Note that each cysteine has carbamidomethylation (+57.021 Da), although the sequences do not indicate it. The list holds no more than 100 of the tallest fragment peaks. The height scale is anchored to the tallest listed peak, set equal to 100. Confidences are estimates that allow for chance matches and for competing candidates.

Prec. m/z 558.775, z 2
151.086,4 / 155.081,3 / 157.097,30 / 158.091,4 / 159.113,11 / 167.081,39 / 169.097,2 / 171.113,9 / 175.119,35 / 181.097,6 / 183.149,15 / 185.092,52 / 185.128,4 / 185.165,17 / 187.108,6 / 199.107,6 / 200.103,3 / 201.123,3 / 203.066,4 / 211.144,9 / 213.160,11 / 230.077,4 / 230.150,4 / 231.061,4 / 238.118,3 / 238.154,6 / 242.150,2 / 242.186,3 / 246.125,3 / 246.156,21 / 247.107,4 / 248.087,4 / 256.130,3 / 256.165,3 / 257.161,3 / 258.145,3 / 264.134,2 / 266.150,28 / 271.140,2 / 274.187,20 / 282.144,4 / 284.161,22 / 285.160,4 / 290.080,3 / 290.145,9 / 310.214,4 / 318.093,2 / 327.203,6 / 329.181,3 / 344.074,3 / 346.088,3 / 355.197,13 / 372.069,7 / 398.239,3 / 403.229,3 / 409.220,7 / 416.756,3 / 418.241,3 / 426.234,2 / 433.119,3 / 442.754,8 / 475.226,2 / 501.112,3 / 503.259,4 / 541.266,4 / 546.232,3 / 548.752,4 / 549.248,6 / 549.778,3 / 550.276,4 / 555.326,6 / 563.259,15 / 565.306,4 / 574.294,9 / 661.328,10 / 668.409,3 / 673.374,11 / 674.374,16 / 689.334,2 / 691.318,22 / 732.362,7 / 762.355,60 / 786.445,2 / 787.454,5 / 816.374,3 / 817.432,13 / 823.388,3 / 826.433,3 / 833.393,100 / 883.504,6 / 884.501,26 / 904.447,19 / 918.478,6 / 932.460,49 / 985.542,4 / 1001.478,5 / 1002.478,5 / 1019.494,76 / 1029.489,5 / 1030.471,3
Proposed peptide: PSVAAQCEVR, probability 0.99
Elemental formula: C45H77N15O16S | Theoretical neutral mass: 1115.5393 Da | Share of listed intensity explained: 62% | Bonds covered: 9 of 9 | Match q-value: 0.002 | Source protein: Phosphoserine phosphatase (serB-2, Q5LN59) | Position in protein: 270-279 | Species: Ruegeria pomeroyi | Residues the ladder does not order: none
Matched peaks: 157.10 (a2), 158.09 (y1-NH3), 159.11 (internal-SV-CO), 167.08 (b2-H2O), 169.10 (internal-SV-H2O), 171.11 (internal-VA), 175.12 (y1), 185.09 (b2), 187.11 (internal-SV), 200.10 (internal-AQ), 242.15 (internal-VAA), 256.17 (a3), 257.16 (y2-NH3), 258.15 (internal-SVA), 266.15 (b3-H2O), 271.14 (internal-AAQ), 274.19 (y2), 284.16 (b3), 290.08 (internal-CE), 327.20 (a4), 329.18 (internal-SVAA), 355.20 (b4), 398.24 (a5), 403.23 (y3), 426.23 (b5), 546.23 (y4-NH3), 563.26 (y4), 691.32 (y5), 762.36 (y6), 833.39 (y7), 932.46 (y8), 1001.48 (y9-H2O), 1002.48 (y9-H2O iso1), 1019.49 (y9)

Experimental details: Species in the dataset: Alteromonas macleodii and Ruegeria pomeroyi DSS-3. Digestion protease: trypsin. What were the spectra measured on? Orbitrap Fusion.